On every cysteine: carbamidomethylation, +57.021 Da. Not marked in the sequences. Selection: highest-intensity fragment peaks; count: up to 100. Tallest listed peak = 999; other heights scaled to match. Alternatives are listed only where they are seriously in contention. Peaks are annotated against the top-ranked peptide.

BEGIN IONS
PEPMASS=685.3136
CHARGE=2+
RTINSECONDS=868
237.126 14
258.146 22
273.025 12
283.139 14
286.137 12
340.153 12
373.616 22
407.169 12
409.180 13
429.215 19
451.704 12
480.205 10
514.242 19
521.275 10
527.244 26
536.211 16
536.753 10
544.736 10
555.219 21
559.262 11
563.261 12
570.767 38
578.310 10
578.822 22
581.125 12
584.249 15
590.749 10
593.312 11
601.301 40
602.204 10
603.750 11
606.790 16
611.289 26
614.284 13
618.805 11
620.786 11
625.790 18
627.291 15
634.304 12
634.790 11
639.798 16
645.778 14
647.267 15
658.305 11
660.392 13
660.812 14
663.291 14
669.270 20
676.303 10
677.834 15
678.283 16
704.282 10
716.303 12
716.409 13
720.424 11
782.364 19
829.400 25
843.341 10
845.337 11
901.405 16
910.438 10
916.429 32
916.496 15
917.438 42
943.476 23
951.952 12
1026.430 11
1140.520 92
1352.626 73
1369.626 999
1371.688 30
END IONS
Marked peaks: 611.289 = y4; 829.400 = y6 +AF; 916.429 = y7 +S; 527.244 = y8 2+ +H; 1140.520 = y9 +S; 570.767 = y9 2+; 634.790 = y10 2+ +Q; 625.790 = y10-H2O 2+; 676.303 = parent-H2O 2+; 1369.626 = parent
Plausible peptides:
#1 TQSHSAFSWYR (90%)
Modifications: none | Molecular formula: C62H84N18O18 | Mass error: -6.2 ppm | Backbone bonds with an ion: 6 of 10 | Species: Akkermansia muciniphila

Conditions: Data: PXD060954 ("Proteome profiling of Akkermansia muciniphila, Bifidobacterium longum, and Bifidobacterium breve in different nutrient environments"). Sample: Akkermansia muciniphila ATCC BAA-835. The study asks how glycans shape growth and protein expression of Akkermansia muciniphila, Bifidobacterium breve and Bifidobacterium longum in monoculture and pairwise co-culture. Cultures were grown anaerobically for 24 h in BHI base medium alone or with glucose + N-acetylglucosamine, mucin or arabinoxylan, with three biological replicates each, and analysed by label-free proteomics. The protein sample was treated with trypsin for digestion. Spectrometer: timsTOF Pro.